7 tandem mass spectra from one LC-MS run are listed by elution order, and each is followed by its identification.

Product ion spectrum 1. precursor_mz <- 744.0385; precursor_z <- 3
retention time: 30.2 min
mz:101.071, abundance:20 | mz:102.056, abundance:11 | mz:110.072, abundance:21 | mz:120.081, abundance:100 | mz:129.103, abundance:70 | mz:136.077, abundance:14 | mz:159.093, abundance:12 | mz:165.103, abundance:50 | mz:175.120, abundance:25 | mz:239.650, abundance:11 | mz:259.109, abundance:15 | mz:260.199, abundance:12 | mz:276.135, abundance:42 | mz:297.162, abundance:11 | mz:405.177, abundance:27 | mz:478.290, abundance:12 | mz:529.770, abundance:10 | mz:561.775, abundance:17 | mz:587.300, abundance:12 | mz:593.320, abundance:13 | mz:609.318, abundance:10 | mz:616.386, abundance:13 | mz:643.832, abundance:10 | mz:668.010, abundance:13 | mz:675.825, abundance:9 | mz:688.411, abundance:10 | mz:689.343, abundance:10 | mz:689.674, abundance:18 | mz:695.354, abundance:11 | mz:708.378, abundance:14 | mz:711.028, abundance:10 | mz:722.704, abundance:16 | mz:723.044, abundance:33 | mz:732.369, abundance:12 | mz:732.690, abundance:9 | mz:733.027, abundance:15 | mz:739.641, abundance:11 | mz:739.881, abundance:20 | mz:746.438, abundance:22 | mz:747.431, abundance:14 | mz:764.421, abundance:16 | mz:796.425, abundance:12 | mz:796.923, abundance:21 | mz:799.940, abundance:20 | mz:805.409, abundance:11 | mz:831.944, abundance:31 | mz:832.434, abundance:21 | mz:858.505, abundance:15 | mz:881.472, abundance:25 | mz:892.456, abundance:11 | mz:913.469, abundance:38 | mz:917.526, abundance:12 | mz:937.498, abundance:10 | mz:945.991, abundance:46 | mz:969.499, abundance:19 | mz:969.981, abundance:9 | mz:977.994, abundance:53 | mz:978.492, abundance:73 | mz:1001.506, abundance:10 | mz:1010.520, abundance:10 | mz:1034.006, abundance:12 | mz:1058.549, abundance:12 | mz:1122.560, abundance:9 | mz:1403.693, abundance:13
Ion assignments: 175.12 y1, 478.29 y3, 239.65 y3(2+), 593.32 y4, 297.16 y4(2+), 805.41 y6, 1122.56 y9, 561.78 y9(2+), 675.83 y11(2+), 739.88 y12(2+), 796.43 y13(2+), 831.94 y14(2+), 913.47 y15(2+), 609.32 y15(3+), 977.99 y16(2+), 276.14 b2, 405.18 b3, 1058.55 y9-CH4SO, 643.83 y11-CH4SO(2+), 764.42 y13-CH4SO(2+), 799.94 y14-CH4SO(2+), 881.47 y15-CH4SO(2+), 945.99 y16-CH4SO(2+), 259.11 b2-NH3, 722.70 precursor-CH4SO(3+), 101.07 Imm-Q, 102.06 Imm-E, 120.08 Imm-F, 136.08 Imm-Y, 723.04 precursor-CH4SO(3+) isotope, 796.92 y13(2+) isotope, 978.49 y16(2+) isotope
Shortlist:
* FQEYALKLDM(ox)GLPDDFRR 0.99
Modifications: oxidation on M10
Precursor error: +2.2 ppm
Explained intensity: 60%
Bonds covered: 11 of 17
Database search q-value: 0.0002
Precursor neutral mass: 2229.094 Da

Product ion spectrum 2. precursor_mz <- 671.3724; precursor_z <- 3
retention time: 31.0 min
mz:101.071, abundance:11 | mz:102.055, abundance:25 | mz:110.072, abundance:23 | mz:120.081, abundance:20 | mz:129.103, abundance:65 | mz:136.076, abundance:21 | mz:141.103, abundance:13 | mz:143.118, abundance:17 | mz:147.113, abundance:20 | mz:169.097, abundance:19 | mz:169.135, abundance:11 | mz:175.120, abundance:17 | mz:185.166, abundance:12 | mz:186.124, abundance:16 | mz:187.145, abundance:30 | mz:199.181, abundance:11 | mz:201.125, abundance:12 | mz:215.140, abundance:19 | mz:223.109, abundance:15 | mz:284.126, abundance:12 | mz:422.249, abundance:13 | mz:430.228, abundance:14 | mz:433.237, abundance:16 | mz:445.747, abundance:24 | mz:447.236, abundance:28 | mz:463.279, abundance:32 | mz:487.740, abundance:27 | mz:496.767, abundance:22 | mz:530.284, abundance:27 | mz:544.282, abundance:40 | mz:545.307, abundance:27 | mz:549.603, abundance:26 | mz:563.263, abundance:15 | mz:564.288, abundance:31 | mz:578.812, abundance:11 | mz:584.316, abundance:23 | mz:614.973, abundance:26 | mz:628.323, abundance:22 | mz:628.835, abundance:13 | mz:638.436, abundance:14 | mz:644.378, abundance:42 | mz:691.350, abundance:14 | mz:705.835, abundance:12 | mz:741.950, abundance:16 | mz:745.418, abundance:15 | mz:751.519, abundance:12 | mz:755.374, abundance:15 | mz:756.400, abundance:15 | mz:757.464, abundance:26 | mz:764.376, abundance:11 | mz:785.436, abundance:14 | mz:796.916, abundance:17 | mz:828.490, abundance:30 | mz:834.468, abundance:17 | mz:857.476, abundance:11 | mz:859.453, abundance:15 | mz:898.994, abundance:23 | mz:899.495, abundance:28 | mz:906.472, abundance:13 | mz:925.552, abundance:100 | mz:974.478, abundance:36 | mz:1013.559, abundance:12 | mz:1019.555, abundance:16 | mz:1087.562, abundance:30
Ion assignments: 175.12 y1, 545.31 y5, 644.38 y6, 757.46 y7, 828.49 y8, 925.55 y9, 463.28 y9(2+), 563.26 b5, 691.35 b6, 859.45 b8, 430.23 b8(2+), 974.48 b9, 487.74 b9(2+), 1087.56 b10, 544.28 b10(2+), 628.32 b12(2+), 284.13 int. PAD, 102.06 Imm-E, 136.08 Imm-Y
Shortlist:
* GYRGEKPADLPALVEAIGR 0.99
Modifications: none
Precursor error: +5.1 ppm
Explained intensity: 39%
Bonds covered: 10 of 18
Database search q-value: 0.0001
Precursor neutral mass: 2011.095 Da

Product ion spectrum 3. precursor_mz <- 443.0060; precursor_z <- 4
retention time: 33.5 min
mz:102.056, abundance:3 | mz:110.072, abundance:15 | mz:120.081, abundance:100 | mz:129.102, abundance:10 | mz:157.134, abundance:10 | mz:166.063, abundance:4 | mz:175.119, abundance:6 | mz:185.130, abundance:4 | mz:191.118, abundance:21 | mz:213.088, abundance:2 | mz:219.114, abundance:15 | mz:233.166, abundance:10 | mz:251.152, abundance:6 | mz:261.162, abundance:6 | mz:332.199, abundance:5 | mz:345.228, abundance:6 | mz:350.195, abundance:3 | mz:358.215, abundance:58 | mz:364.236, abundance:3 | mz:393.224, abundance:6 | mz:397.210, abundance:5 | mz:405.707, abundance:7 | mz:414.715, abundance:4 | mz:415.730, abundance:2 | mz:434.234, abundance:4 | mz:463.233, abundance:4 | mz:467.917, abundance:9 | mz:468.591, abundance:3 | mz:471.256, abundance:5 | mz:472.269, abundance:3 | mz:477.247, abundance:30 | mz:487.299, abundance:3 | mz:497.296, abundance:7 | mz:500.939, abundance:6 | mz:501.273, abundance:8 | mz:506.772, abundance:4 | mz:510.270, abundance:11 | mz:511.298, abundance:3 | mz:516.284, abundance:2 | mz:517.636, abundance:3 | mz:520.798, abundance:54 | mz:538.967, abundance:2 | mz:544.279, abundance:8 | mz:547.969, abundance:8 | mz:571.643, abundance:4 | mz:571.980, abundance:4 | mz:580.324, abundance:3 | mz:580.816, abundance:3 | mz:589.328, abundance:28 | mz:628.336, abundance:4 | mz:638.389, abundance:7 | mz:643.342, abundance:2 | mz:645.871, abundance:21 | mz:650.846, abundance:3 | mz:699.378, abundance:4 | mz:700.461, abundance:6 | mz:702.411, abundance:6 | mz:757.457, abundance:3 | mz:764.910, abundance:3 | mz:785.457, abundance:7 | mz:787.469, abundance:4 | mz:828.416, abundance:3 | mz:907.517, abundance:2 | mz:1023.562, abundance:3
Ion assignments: 175.12 y1, 345.23 y3, 358.22 y6(2+), 415.73 y7(2+), 472.27 y8(2+), 520.80 y9(2+), 589.33 y10(2+), 393.22 y10(3+), 645.87 y11(2+), 702.41 y12(2+), 517.64 y13(3+), 219.11 b2, 1023.56 y9-NH3, 580.32 y10-H2O(2+), 580.82 y10-NH3(2+), 191.12 a2, 233.17 int. FI-CO, 251.15 int. IH, 261.16 int. FI, 332.20 int. AFI, 364.24 int. IIH, 463.23 int. HPLD, 110.07 Imm-H, 120.08 Imm-F
Shortlist:
* FAFIIHPLDVRDVAR 0.99
Modifications: none
Precursor error: +9.3 ppm
Explained intensity: 64%
Bonds covered: 10 of 14
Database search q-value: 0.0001
Precursor neutral mass: 1767.995 Da

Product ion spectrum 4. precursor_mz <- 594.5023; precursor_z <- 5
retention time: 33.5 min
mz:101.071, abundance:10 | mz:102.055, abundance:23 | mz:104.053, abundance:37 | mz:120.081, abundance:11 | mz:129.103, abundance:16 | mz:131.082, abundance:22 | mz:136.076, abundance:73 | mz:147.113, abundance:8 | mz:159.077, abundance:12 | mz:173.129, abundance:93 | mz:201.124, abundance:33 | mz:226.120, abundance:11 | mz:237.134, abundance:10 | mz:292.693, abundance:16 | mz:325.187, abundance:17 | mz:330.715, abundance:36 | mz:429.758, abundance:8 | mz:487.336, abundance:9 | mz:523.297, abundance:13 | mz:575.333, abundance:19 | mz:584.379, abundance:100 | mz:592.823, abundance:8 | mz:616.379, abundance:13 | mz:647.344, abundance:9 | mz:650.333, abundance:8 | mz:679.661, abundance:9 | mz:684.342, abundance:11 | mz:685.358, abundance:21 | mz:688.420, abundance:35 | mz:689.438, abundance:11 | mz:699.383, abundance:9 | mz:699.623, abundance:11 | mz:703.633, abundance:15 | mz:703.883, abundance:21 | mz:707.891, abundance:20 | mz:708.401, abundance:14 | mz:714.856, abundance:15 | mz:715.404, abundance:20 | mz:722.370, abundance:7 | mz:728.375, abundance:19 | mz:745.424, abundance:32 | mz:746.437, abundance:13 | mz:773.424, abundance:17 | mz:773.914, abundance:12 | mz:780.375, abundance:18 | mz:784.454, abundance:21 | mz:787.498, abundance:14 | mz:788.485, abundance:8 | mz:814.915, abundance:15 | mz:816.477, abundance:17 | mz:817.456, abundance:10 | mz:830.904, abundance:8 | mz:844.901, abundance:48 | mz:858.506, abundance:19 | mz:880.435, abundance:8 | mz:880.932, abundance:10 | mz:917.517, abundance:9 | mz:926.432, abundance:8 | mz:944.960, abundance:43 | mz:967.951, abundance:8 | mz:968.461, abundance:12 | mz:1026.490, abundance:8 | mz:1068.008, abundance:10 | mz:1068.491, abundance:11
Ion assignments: 147.11 y1, 584.38 y5, 292.69 y5(2+), 816.48 y7, 917.52 y8, 201.12 b2, 814.92 b14(2+), 880.44 b15(2+), 944.96 b16(2+), 1026.49 b17(2+), 129.10 y1-H2O, 1068.01 b18-H2O(2+), 1068.49 b18-NH3(2+), 173.13 a2, 226.12 int. PQ, 325.19 int. PQV, 101.07 Imm-Q, 102.06 Imm-E, 104.05 Imm-M, 120.08 Imm-F, 136.08 Imm-Y, 880.93 b15(2+) isotope
Shortlist:
* SLGPFEPHRLHLDEMEYTTMPQVLK 0.90
Modifications: none
Precursor error: +4.3 ppm
Explained intensity: 47%
Bonds covered: 8 of 24
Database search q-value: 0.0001
Precursor neutral mass: 2967.475 Da

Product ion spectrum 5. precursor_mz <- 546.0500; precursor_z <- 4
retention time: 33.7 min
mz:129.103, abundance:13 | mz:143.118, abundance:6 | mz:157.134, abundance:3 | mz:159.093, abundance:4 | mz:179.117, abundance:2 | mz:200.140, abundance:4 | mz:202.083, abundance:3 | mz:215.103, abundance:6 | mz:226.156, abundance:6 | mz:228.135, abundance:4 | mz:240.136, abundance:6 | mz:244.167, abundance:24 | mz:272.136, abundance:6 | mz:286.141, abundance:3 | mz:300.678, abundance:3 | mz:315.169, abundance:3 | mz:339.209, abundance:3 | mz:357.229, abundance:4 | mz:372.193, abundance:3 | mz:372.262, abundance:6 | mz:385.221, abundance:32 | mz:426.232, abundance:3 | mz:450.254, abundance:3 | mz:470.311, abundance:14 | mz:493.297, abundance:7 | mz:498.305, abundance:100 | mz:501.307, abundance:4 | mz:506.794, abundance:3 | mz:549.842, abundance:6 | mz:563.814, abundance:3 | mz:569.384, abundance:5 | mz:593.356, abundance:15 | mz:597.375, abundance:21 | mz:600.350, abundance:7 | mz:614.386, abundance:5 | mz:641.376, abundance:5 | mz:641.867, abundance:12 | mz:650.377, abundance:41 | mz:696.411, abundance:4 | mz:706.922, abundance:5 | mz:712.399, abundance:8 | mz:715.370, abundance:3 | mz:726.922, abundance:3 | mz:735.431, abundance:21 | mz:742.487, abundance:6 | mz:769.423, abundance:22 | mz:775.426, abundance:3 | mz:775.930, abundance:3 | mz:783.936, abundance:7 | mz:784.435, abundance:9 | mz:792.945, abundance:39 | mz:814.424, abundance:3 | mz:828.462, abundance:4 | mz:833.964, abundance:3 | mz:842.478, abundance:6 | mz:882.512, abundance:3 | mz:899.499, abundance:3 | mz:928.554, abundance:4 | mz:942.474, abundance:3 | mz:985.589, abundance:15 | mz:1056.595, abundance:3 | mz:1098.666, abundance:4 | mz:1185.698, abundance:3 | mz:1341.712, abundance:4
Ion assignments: 600.35 y5, 300.68 y5(2+), 715.37 y6, 828.46 y7, 899.50 y8, 450.25 y8(2+), 506.79 y9(2+), 563.81 y10(2+), 784.44 y14(2+), 200.14 b2, 372.19 b6(2+), 814.42 b7, 942.47 b8, 357.23 y3-NH3, 179.12 y3-NH3(2+), 775.43 y14-H2O(2+), 775.93 y14-NH3(2+), 159.09 Imm-W
Shortlist:
* KALDWEAQINLAIDPEKAR 0.90
Modifications: none
Precursor error: +5.5 ppm
Explained intensity: 11%
Bonds covered: 11 of 18
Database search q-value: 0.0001
Precursor neutral mass: 2180.171 Da
Apparently also in the isolation window: RDILVDGLNSLGWKLEKPK/4 at m/z 546.07, with 244.17 y2, 272.14 b2, 372.26 y3, 385.22 b3, 498.31 b4, 501.31 y4, 597.38 b5, 614.39 y5, 712.40 b6, 742.49 y6, 769.42 b7, 882.51 b8, 985.59 y8, 1098.67 y9, 1185.70 y10

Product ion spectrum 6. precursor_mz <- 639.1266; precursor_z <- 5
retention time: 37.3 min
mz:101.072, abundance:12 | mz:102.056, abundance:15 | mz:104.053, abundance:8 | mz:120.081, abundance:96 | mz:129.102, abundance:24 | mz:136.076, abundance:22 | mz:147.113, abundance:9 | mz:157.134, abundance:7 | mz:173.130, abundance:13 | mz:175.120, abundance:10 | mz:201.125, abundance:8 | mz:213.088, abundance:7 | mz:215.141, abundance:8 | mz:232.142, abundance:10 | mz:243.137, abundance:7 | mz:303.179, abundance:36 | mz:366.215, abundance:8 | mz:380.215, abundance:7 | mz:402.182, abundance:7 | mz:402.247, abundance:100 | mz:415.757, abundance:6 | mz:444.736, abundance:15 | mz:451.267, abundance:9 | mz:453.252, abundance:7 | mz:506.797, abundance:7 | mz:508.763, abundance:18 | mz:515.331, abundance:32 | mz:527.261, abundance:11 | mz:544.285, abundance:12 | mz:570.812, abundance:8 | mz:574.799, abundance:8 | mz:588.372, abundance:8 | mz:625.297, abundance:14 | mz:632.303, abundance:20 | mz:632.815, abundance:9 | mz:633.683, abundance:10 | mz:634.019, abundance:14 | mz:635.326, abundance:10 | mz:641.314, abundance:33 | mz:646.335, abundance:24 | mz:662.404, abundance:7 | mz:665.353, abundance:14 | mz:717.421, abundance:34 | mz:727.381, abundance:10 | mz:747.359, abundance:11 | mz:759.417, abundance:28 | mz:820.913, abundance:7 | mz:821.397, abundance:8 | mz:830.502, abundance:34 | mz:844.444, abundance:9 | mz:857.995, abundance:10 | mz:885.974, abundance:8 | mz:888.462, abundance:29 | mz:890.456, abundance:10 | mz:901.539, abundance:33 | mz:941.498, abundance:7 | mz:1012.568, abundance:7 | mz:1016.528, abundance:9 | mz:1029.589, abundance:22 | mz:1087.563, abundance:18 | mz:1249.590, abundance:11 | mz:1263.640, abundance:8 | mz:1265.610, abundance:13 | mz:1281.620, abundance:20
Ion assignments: 175.12 y1, 232.14 y2, 303.18 y3, 402.25 y4, 515.33 y5, 662.40 y6, 453.25 y9(2+), 243.14 b2, 527.26 b9(2+), 1281.62 b11, 641.31 b11(2+), 747.36 b13(2+), 1265.61 b22(2+), 759.42 y7-H2O, 380.22 y7-H2O(2+), 888.46 y9-NH3, 444.74 y9-NH3(2+), 574.80 b10-H2O(2+), 632.30 b11-H2O(2+), 102.06 a1, 215.14 a2, 213.09 int. DP, 101.07 Imm-Q, 104.05 Imm-M, 120.08 Imm-F, 136.08 Imm-Y
Shortlist:
* ELAKHVMEDLDPDFYQKINAGDFIVAGR 0.90
Modifications: none
Precursor error: +6.5 ppm
Explained intensity: 54%
Bonds covered: 11 of 27
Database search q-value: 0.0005
Precursor neutral mass: 3190.597 Da

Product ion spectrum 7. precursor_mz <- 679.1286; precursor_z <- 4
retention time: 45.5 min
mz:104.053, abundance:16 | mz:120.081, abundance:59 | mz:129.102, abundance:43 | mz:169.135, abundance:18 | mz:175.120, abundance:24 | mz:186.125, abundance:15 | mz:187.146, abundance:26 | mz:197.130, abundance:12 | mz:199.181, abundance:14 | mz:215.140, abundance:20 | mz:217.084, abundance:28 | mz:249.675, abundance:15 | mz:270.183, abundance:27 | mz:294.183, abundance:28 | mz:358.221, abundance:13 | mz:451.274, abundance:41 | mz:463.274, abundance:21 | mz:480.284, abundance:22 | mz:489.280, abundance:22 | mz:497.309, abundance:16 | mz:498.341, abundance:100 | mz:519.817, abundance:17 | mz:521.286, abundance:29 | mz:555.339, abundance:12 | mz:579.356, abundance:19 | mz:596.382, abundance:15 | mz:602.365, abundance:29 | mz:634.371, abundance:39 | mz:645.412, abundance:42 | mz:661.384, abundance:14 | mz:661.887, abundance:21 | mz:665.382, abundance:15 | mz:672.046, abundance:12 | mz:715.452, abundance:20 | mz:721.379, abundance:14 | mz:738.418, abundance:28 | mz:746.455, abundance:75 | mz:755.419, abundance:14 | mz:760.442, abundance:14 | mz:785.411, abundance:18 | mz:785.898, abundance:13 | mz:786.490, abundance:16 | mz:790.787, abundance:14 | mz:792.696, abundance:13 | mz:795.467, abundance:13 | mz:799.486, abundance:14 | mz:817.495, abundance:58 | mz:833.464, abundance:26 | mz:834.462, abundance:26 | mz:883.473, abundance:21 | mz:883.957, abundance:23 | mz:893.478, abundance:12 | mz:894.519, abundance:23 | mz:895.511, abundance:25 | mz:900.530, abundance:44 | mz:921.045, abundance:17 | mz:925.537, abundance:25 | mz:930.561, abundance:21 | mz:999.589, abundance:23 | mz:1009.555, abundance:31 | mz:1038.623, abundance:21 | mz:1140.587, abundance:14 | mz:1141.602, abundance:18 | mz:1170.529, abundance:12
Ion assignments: 175.12 y1, 498.34 y4, 249.68 y4(2+), 645.41 y5, 746.46 y6, 817.50 y7, 270.18 b3, 497.31 b5, 596.38 b6, 799.49 y7-H2O, 480.28 b5-NH3, 579.36 b6-NH3, 893.48 b9-H2O, 883.96 b17-NH3(2+), 129.10 a2, 120.08 Imm-F
Shortlist:
* VGLLNVGEEETKGNELTLATFPLLR 0.90
Modifications: none
Precursor error: +5.7 ppm
Explained intensity: 36%
Bonds covered: 8 of 24
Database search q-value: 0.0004
Precursor neutral mass: 2712.485 Da
Apparently also in the isolation window: TDMDFLIQFAR/2 at m/z 678.84, with 217.08 b2, 521.29 y4, 634.37 y5, 894.52 y7, 1009.56 y8, 1140.59 y9

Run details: Source species: Desulfofundulus sp. TPOSR. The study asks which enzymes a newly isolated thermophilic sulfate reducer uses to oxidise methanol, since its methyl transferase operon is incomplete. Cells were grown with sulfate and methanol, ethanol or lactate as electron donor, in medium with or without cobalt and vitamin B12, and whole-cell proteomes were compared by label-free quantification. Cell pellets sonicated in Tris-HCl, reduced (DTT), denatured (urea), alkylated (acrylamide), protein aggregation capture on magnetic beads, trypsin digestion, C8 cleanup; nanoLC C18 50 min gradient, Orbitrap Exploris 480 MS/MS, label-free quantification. Recorded for this sample: strain: TPOSR (DSM 110707); genome: GCF_011393055.1; material: cells; treatment: lactate (20 mM) as electron donor; time: mid-exponential phase. Protease: trypsin. Mass spectrometer Orbitrap Exploris 480, fragmentation HCD.